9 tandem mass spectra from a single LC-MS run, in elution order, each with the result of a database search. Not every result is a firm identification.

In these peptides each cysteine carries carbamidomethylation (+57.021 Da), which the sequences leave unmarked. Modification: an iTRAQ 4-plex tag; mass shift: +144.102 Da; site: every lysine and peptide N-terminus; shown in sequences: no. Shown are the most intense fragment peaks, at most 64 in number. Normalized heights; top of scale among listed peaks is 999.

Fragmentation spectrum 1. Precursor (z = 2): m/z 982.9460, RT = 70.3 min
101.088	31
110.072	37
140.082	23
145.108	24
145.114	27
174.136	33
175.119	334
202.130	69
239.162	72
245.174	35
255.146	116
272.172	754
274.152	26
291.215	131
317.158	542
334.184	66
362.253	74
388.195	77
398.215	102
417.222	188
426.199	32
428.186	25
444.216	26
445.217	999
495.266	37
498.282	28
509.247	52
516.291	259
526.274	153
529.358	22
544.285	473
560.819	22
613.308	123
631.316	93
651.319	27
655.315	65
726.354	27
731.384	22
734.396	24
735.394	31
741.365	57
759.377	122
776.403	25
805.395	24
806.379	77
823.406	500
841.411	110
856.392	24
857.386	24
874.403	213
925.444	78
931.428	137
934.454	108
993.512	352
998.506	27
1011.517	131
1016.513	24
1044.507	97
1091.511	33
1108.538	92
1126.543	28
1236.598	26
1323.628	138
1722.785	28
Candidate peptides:
#1 GDQVSQNGLPAEQGS(+79.97)PR via the M+1 peak (0.95)
Elemental formula: C74[13C]3H127N25[15N]O32P; Protein: Spectrin beta chain, non-erythrocytic 1 (Sptbn1, Q62261); Order not fixed by the main ion series: N7-S15
Fragment annotation: intact tag = 145.11 | a1 = 174.14 | y1 = 175.12 | b1 = 202.13 | y2-NH3 = 255.15 | y2 = 272.17 | b2 = 317.16 | y4-H3PO4 = 398.22 | a3 = 417.22 | internal-PAEQ = 426.20 | b3-NH3 = 428.19 | b3 = 445.22 | a4 = 516.29 | b4-H2O = 526.27 | b4 = 544.29 | b5-H2O = 613.31 | b5 = 631.32 | y6-H3PO4 = 655.32 | y7-H3PO4 = 726.35 | a6 = 731.38 | b6-H2O = 741.37 | b6 = 759.38 | y8-H3PO4 = 823.41 | b7-NH3 = 856.39 | y10-H3PO4 = 993.51 | b12-NH3 = 1323.63

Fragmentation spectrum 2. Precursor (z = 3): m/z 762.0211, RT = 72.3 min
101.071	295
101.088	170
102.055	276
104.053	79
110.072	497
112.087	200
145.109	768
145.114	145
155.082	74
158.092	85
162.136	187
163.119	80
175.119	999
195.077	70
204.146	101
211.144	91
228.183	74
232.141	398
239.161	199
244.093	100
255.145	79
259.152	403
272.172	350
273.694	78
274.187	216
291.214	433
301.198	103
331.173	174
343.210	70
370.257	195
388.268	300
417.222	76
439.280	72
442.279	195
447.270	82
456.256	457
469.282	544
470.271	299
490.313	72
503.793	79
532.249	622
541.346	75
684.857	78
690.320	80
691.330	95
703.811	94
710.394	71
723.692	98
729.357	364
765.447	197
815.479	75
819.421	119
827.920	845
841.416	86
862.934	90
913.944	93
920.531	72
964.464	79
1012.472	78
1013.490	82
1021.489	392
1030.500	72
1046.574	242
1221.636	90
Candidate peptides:
#1 NTGN(+0.98)GTQSS(+79.97)MGSPLTRPTPR (0.90)
Elemental formula: C86[13C]3H151N29[15N]O36PS; Protein: CLIP-associating protein 2 (Clasp2, Q8BRT1); Order not fixed by the main ion series: T2-G3, G5-T6, Q7-S12, P13-R16, P17-T18
Fragment annotation: imm Q = 101.07 | imm M = 104.05 | imm R-NH3 = 112.09 | intact tag = 145.11 | y1-NH3 = 158.09 | y1 = 175.12 | y2-NH3 = 255.15 | b1 = 259.15 | y2 = 272.17 | b3 = 417.22 | internal-TRPT = 456.26 | y8++ = 469.28 | y4 = 470.27 | y9-H2O++ = 503.79 | b4 = 532.25 | y13-H3PO4++ = 684.86 | b6 = 690.32 | y6-NH3 = 710.39 | p-H3PO4+++ = 729.36 | y16-H3PO4++ = 827.92 | y18-H3PO4++ = 913.94 | y8-NH3 = 920.53 | y19-H3PO4++ = 964.46

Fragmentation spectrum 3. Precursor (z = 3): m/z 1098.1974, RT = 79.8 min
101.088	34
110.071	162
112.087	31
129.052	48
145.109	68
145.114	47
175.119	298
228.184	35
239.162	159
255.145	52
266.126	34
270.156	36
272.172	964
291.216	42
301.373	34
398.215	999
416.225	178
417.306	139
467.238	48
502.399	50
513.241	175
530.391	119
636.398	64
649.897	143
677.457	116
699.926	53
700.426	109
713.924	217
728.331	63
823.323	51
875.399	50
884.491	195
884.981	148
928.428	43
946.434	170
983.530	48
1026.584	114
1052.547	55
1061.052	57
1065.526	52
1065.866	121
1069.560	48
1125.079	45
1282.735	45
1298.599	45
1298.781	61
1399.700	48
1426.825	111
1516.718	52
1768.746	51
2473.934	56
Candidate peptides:
#1 KIFYGEKQPEDESHQAFS(+79.97)QN(+0.98)GSPR (0.85)
#2 something unlisted (0.15)
Elemental formula: C133[13C]9H215N37[15N]3O48P; Protein: Membrane-associated guanylate kinase, WW and PDZ domain-containing protein 3 (Magi3, Q9EQJ9); Order not fixed by the main ion series: Y4-E6, P9-D11, E12-H14, A16-N20, G21-S22
Fragment annotation: imm H = 110.07 | imm R-NH3 = 112.09 | intact tag = 145.11 | y1 = 175.12 | y2-NH3 = 255.15 | internal-HQ = 266.13 | y2 = 272.17 | y4-H2O = 398.22 | y4 = 416.23 | b1 = 417.31 | a2 = 502.40 | y5-H2O = 513.24 | b2 = 530.39 | b7++ = 649.90 | b3 = 677.46 | b8++ = 713.92 | y7-H3PO4 = 728.33 | y8-H3PO4 = 875.40 | b11++ = 884.49 | y9-H3PO4 = 946.43 | b6 = 1026.58 | b14-NH3++ = 1052.55 | b14++ = 1061.05 | p-H3PO4+++ = 1065.53 | p-H3PO4+++ isotope = 1065.87 | b15++ = 1125.08 | b7 = 1298.78 | y16-H3PO4 = 1768.75

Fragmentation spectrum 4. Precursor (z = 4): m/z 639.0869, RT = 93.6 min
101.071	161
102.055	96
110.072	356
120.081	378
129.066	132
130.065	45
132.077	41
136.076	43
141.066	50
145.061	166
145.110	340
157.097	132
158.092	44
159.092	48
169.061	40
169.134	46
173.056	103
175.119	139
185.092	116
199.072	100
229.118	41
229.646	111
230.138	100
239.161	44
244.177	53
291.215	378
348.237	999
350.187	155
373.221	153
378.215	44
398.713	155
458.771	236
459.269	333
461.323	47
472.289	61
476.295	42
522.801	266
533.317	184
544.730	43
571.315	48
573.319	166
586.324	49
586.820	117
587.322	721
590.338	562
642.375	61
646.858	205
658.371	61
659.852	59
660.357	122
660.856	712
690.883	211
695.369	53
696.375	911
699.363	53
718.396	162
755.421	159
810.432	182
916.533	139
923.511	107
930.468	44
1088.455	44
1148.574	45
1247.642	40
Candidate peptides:
#1 VEVGKDQEFAIDTN(+0.98)GAGGQGK (0.55)
#2 VEVGKDQEFAIDTNGAGGQGK via the M+1 peak (0.35)
The extra dalton could be deamidation or an isotope peak.
Protein: Filamin-B (Flnb, Q80X90)
Fragment annotation, taking the likeliest candidate: imm Q = 101.07 | imm E = 102.06 | imm F = 120.08 | internal-GA = 129.07 | internal-N(+0.98)G-CO = 145.06 | intact tag = 145.11 | internal-VG = 157.10 | internal-N(+0.98)G = 173.06 | internal-EV = 229.12 | y3-NH3++ = 230.14 | b1 = 244.18 | y1 = 291.22 | y2 = 348.24 | b2 = 373.22 | b6++ = 458.77 | y3-NH3 = 459.27 | b3 = 472.29 | y3 = 476.30 | b7++ = 522.80 | y4 = 533.32 | b8++ = 587.32 | y5 = 590.34 | b9++ = 660.86 | b10++ = 696.38 | y7 = 718.40 | b12++ = 810.43 | b6 = 916.53

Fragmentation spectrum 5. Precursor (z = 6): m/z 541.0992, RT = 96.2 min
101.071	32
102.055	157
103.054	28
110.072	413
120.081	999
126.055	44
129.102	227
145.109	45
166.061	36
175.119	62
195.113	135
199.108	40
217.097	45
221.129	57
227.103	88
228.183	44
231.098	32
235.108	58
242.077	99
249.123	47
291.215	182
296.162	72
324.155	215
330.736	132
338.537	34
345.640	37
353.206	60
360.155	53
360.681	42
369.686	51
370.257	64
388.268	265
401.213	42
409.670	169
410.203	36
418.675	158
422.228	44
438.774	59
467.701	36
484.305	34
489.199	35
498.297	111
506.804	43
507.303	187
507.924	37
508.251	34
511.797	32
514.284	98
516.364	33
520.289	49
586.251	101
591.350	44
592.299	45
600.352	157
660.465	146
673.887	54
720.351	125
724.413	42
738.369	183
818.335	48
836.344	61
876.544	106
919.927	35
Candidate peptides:
#1 AHS(+79.97)STQPPEFDSGVETFSVHTDKPK via the M+1 peak (0.60)
#2 AHSS(+79.97)TQPPEFDSGVETFSVHTDKPK via the M+1 peak (0.25)
#3 something unlisted (0.15)
Localization is not certain.
Protein: Tight junction protein 1 (Tjp1, P39447)
Fragment annotation, taking the likeliest candidate: imm Q = 101.07 | imm E = 102.06 | imm H = 110.07 | imm F = 120.08 | intact tag = 145.11 | internal-PP = 195.11 | internal-PE-CO = 199.11 | internal-FS-H2O = 217.10 | internal-TF-CO = 221.13 | internal-PE = 227.10 | internal-ET = 231.10 | internal-FS = 235.11 | internal-TF = 249.12 | y1 = 291.22 | internal-PPE = 324.16 | y3++ = 330.74 | y6+++ = 338.54 | b5-H2O++ = 345.64 | b2 = 353.21 | b6-H3PO4++ = 369.69 | y2-H2O = 370.26 | y2 = 388.27 | b6-H2O++ = 409.67 | b6++ = 418.68 | b3-H3PO4 = 422.23 | y5++ = 438.77 | internal-PEFD = 489.20 | y6-H2O++ = 498.30 | y6++ = 507.30 | internal-PPEFD = 586.25 | y8-H2O++ = 591.35 | y8++ = 600.35 | y3 = 660.47 | y9++ = 673.89 | y10++ = 724.41 | b6-H3PO4 = 738.37 | b6-H2O = 818.34 | b6 = 836.34 | y5 = 876.54

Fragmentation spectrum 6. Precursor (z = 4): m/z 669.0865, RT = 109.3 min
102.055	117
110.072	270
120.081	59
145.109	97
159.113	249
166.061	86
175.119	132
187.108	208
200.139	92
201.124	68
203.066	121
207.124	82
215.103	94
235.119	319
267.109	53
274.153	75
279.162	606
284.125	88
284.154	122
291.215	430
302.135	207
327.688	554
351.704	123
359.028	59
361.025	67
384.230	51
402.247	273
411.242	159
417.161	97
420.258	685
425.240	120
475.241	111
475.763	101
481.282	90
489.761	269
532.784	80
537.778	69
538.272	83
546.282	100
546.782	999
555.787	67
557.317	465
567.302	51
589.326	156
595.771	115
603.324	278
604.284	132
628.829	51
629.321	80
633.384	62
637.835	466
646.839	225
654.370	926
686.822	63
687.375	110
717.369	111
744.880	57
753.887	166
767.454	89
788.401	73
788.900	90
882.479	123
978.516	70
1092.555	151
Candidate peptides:
#1 ESKS(+79.97)FENISVDSVDLPHEK via the M+1 peak (0.90)
#2 ES(+79.97)KSFENISVDSVDLPHEK via the M+1 peak (0.10)
Localization is not certain.
Elemental formula: C105[13C]9H183N27[15N]3O41P; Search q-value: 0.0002; Protein: Rho GTPase-activating protein 29 (Arhgap29, Q8CGF1); Order not fixed by the main ion series: S2-K3, S4-N7, I8-V13
Fragment annotation, taking the likeliest candidate: imm E = 102.06 | imm H = 110.07 | imm F = 120.08 | intact tag = 145.11 | internal-SV-CO = 159.11 | internal-SV = 187.11 | internal-IS = 201.12 | internal-DS = 203.07 | internal-PH-CO = 207.12 | internal-VD = 215.10 | internal-PH = 235.12 | internal-HE = 267.11 | b1 = 274.15 | y3++ = 279.16 | internal-SVD-H2O = 284.13 | y1 = 291.22 | internal-SVD = 302.14 | y4++ = 327.69 | b4-H3PO4++ = 351.70 | y5++ = 384.23 | y2-H2O = 402.25 | internal-DSVD = 417.16 | y2 = 420.26 | b5-H3PO4++ = 425.24 | b6-H3PO4++ = 489.76 | b7-H3PO4++ = 546.78 | y3 = 557.32 | b7++ = 595.77 | b8-H3PO4++ = 603.32 | b3 = 633.38 | b9-H3PO4++ = 646.84 | y4 = 654.37 | b9-H2O++ = 686.82 | b11-H3PO4++ = 753.89 | y5 = 767.45 | y6 = 882.48 | b6-H3PO4 = 978.52 | b7-H3PO4 = 1092.56

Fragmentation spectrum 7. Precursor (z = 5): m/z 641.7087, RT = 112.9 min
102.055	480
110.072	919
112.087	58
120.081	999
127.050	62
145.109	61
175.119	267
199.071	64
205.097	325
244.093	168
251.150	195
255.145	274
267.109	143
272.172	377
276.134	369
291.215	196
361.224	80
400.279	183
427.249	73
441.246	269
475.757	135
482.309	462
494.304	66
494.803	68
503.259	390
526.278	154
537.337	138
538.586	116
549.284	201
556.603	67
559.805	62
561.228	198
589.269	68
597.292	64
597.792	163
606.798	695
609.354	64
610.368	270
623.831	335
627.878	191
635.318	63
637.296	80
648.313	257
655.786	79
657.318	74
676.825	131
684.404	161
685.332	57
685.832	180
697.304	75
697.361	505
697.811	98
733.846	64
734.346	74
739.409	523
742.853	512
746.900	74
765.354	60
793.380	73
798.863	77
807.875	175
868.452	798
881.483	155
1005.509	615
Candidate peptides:
#1 VRHFS(+79.97)QSEDTGNEVFGALHEEQPLPR via the M+1 peak (0.90)
Elemental formula: C133[13C]3H208N40[15N]O47P; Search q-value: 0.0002; Protein: Ral GTPase-activating protein subunit alpha-1 (Ralgapa1, Q6GYP7); Order not fixed by the main ion series: V1-R2, S5-D9, T10-E13, G16-A17, P23-L24
Fragment annotation: imm E = 102.06 | imm H = 110.07 | imm R-NH3 = 112.09 | imm F = 120.08 | intact tag = 145.11 | y1 = 175.12 | internal-FG = 205.10 | internal-NE = 244.09 | internal-LH = 251.15 | y2-NH3 = 255.15 | internal-HE = 267.11 | y2 = 272.17 | internal-FGA = 276.13 | b2 = 400.28 | b6-H3PO4++ = 441.25 | y4 = 482.31 | y8++ = 503.26 | b3 = 537.34 | b8-H3PO4++ = 549.28 | y9++ = 559.81 | b8-H2O++ = 589.27 | b9-H3PO4++ = 606.80 | y5 = 610.37 | y11++ = 623.83 | b9++ = 655.79 | b10-H3PO4++ = 657.32 | b4 = 684.40 | b11-H3PO4++ = 685.83 | b10-H2O++ = 697.30 | y12++ = 697.36 | b10-H2O++ isotope = 697.81 | y6 = 739.41 | b12-H3PO4++ = 742.85 | y13++ = 746.90 | y7 = 868.45 | b6-H3PO4 = 881.48 | y8 = 1005.51

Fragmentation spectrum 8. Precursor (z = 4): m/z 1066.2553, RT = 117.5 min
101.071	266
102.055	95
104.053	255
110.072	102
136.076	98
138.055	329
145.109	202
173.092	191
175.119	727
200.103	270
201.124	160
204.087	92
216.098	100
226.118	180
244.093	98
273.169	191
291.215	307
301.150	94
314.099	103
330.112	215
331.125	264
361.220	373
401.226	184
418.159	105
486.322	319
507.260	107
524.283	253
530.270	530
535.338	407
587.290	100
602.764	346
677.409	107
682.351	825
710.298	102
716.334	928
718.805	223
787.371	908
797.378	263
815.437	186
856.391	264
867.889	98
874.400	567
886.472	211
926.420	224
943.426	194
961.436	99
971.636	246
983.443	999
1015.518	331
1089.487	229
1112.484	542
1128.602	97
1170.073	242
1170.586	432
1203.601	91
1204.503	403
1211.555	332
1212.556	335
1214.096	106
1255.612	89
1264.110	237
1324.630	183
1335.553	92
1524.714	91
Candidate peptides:
#1 QQEGEASSQDMTAQVTSPSGKTEAAEIVEGEDSAYSVR via the M+1 peak (0.98)
Elemental formula: C169[13C]6H282N48[15N]2O71S; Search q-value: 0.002; Protein: Filamin-C (Flnc, Q8VHX6); Order not fixed by the main ion series: T12-V15, T16-S17, P18-A24, A25-E26, S33-A34, S36-V37
Fragment annotation: imm Q = 101.07 | imm E = 102.06 | imm M = 104.05 | imm Y = 136.08 | intact tag = 145.11 | internal-TA = 173.09 | y1 = 175.12 | internal-AQ = 200.10 | internal-VT = 201.12 | internal-SQ = 216.10 | internal-QD = 244.09 | b1 = 273.17 | internal-TAQ = 301.15 | internal-SQD = 331.13 | y3 = 361.22 | b2 = 401.23 | internal-SSQD = 418.16 | y4-NH3 = 507.26 | y4 = 524.28 | b3 = 530.27 | b4 = 587.29 | y6 = 682.35 | b5 = 716.33 | b6 = 787.37 | y7 = 797.38 | b7-H2O = 856.39 | b7 = 874.40 | y8 = 926.42 | b8-H2O = 943.43 | b8 = 961.44 | y9 = 983.44 | b9 = 1089.49 | y10 = 1112.48 | y21++ = 1170.07 | b10 = 1204.50 | y11 = 1211.56 | y11 isotope = 1212.56 | y23-NH3++ = 1255.61 | y23++ = 1264.11 | y12 = 1324.63 | b11 = 1335.55 | y14 = 1524.71

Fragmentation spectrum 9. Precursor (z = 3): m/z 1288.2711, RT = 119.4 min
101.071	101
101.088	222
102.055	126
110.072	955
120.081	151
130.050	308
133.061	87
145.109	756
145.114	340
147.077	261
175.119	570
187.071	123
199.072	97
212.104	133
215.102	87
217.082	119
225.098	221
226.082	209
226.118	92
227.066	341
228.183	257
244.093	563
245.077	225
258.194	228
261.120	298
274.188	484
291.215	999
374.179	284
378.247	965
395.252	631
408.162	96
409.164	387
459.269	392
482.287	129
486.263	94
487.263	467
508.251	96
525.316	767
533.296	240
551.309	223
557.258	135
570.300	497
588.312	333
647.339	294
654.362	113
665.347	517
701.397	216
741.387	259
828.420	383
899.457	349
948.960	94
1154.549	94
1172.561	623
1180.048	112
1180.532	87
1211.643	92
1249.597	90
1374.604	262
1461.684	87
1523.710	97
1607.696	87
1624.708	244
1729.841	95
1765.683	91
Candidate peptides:
#1 LHSS(+79.97)NPNLSTLDFGEEKSYSDGSEASSEFSK via the M+1 peak (0.70)
#2 LHSSNPNLS(+79.97)TLDFGEEKSYSDGSEASSEFSK via the M+1 peak (0.15)
#3 LHSSNPNLST(+79.97)LDFGEEKSYSDGSEASSEFSK via the M+1 peak (0.05)
Localization is not certain.
Fragment annotation, taking the likeliest candidate: imm E = 102.06 | imm H = 110.07 | imm F = 120.08 | intact tag = 145.11 | internal-GE = 187.07 | internal-SE-H2O = 199.07 | internal-NP = 212.10 | internal-SE = 217.08 | internal-HS = 225.10 | b1 = 258.19 | y1-NH3 = 274.19 | y1 = 291.22 | y2 = 378.25 | b2 = 395.25 | b3 = 482.29 | y3 = 525.32 | b4-H3PO4 = 551.31 | internal-GEEK = 588.31 | y4 = 654.36 | b5-H3PO4 = 665.35 | y5 = 741.39 | y6 = 828.42 | y7 = 899.46 | y15++ = 948.96 | y10-H2O = 1154.55 | y10 = 1172.56 | y19++ = 1180.05 | y12 = 1374.60 | y14-NH3 = 1607.70 | y14 = 1624.71

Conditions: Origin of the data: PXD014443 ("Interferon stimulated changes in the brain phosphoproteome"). Species sampled: Mus musculus. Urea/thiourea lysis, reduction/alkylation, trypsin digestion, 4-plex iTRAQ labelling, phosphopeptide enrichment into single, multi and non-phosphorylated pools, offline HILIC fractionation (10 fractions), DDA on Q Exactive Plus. The sample: material: primary astrocytes; extract: singly phosphorylated peptides; fraction: 2. Protease used: trypsin.